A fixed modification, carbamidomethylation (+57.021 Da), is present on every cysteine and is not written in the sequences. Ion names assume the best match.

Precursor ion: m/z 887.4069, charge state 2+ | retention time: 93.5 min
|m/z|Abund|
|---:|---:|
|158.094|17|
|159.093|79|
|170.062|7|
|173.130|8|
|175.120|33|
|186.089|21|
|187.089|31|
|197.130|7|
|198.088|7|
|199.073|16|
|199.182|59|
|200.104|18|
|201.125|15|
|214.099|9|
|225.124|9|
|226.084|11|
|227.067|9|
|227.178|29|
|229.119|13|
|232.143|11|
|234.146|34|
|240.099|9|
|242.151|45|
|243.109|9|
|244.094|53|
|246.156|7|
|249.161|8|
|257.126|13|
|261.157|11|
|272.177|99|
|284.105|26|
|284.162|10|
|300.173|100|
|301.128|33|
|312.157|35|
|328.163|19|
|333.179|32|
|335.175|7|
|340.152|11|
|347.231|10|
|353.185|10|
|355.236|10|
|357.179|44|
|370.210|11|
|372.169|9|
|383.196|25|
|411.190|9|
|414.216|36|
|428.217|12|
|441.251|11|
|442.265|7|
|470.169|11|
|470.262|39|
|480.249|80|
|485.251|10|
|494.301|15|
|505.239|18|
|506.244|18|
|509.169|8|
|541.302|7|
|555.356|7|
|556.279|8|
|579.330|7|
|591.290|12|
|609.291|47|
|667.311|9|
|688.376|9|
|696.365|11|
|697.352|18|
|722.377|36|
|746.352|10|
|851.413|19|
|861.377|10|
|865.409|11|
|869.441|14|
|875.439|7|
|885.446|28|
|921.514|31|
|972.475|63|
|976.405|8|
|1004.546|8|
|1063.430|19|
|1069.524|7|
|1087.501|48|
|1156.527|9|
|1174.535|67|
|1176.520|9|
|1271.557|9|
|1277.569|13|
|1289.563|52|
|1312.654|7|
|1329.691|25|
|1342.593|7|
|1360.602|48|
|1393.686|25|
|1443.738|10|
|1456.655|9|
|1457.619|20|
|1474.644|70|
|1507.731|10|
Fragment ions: 333.179: y3, 480.249: y4, 609.291: y5, 722.377: y6, 885.446: y7, 972.475: y8, 1087.501: y9, 1174.535: y10, 1289.563: y11, 1360.602: y12, 1474.644: y13, 300.173: b2, 414.216: b3, 485.251: b4, 1156.527: y10-H2O, 1271.557: y11-H2O, 1342.593: y12-H2O, 1457.619: y13-NH3, 272.177: a2, 158.094: internal NA-CO, 186.089: internal NA, 372.169: internal WNA, 159.093: immonium W
Candidate: IWNADSN(+0.98)SYLEFGEK (very strong, 99%)
Mods: deamidation on N7 | Formula: C80H112N18O28 | Precursor mass error: +5.6 ppm | Share of listed intensity explained: 45% | Bond coverage: 11 of 14 | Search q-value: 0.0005 | Protein: 30K protein 24 (101735775, H9B457) | Precursor neutral mass: 1772.799 Da

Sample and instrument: In terms of species, the sample is from Bombyx mori. Conditions of this sample: material: whole animal; time: egg, freshly laid (white); stage: egg. Protein digestion was performed with trypsin. Peptides were fragmented with HCD and the spectra were recorded on Orbitrap Exploris 480.